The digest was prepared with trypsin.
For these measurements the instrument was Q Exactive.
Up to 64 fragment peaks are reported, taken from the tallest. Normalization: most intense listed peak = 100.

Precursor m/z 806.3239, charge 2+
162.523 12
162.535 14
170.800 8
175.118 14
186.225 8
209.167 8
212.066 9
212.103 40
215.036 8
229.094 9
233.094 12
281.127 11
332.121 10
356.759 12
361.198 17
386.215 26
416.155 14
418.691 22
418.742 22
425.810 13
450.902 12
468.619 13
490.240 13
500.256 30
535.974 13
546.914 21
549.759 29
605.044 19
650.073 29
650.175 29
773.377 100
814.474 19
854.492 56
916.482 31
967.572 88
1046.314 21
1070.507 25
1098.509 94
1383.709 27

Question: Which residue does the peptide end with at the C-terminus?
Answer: Arginine (R).

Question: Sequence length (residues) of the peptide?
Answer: Peptide length = 12 residues.

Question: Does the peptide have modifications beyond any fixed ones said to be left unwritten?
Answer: Modified: yes (phosphorylation on S3).

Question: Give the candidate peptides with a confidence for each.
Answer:
  MTS(+79.97)NPNNPWEWR, good, 95%

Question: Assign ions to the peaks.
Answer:
175.12 → y1
233.09 → b2
361.20 → y2
416.16 → b4-H3PO4
490.24 → y3
549.76 → y8 2+
773.38 → y5
1098.51 → y8

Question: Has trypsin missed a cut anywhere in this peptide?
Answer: None present.

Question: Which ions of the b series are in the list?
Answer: b2.

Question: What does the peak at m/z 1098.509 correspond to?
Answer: Ion: y8. m/z: 1098.509. Corresponds to the last 8 residues (PNNPWEWR), charge 1+.

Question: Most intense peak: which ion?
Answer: The signal at m/z 773.377 is annotated y5: the last 5 residues (PWEWR), charge 1+.